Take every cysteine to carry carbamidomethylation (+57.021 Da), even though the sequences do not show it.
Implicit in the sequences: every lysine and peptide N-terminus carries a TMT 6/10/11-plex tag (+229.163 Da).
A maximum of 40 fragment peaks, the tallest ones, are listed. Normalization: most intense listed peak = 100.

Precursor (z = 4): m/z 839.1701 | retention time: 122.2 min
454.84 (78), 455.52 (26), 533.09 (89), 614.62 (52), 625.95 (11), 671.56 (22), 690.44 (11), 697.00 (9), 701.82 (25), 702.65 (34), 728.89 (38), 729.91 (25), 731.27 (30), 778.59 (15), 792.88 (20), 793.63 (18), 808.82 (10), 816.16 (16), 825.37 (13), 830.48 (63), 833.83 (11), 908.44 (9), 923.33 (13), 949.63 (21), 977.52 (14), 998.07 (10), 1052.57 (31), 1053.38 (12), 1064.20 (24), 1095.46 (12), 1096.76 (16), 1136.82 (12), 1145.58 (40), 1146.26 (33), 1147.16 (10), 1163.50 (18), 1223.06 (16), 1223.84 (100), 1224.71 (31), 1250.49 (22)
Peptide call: SLLFTGEGESPCCMVDNYRPPQPLK
Posterior probability: 90%
Theoretical neutral mass: 3352.6660 Da | Error: -4.4 ppm | Source protein: Carbonic anhydrase (cahz, A0A671VMP8) | Location: 227-251 | Observed mass: 3352.651 Da
Interpreted peaks: 454.84 -> y6++ | 625.95 -> b10++ | 671.56 -> y9++ | 690.44 -> b4 | 728.89 -> y10++ | 731.27 -> y16+++ | 778.59 -> y11++ | 825.37 -> b13-H2O++ | 908.44 -> y6 | 949.63 -> b15++ | 977.52 -> b7 | 998.07 -> b16-H2O++ | 1052.57 -> y15++ | 1064.20 -> b17++ | 1145.58 -> b18++ | 1163.50 -> b9 | 1223.84 -> b19++ | 1250.49 -> b10

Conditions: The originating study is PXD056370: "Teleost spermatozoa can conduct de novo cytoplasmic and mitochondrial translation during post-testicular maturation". The biological material was derived from Sparus aurata. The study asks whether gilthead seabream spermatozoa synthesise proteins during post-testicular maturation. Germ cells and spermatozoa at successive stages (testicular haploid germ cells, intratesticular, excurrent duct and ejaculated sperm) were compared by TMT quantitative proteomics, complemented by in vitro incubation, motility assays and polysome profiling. The protease here was trypsin. Fragmentation type: CID. Low-resolution MS/MS; allow 0.5 m/z on fragment masses.